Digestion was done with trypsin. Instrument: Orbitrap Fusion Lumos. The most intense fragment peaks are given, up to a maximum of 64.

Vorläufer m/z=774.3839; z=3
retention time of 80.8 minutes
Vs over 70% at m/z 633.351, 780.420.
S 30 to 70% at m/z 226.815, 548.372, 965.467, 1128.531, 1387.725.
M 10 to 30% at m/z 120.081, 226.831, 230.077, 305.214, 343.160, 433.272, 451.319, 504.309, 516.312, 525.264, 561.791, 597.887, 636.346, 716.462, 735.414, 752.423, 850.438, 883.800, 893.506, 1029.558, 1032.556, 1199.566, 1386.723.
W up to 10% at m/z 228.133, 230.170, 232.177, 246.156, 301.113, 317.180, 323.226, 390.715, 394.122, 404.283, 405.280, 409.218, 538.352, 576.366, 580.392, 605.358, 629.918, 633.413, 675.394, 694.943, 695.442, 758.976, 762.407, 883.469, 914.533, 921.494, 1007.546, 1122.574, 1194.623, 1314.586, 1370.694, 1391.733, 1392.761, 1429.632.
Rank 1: (+304.21)-QAEFLNDAYDDVNLYAR (99%)
Modifications: a TMTpro tag on the N-terminus
Calculated monoisotopic mass: 2320.1296 Da
Explained intensity: 55%
Bond coverage: 14 of 16
Assigned peaks:
246.156	y2
409.218	y3
636.346	y5
735.414	y6
850.438	y7
965.467	y8
1128.531	y9
1199.566	y10
1314.586	y11
433.272	b1
504.309	b2
633.351	b3
780.420	b4
893.506	b5
1007.546	b6
1122.574	b7
762.407	b4-H2O
405.280	a1
605.358	a3
752.423	a4
228.133	LN internal
230.077	ND internal
301.113	NDA internal
343.160	LND internal
394.122	YDD internal
120.081	imm(F)
305.214	cleaved tag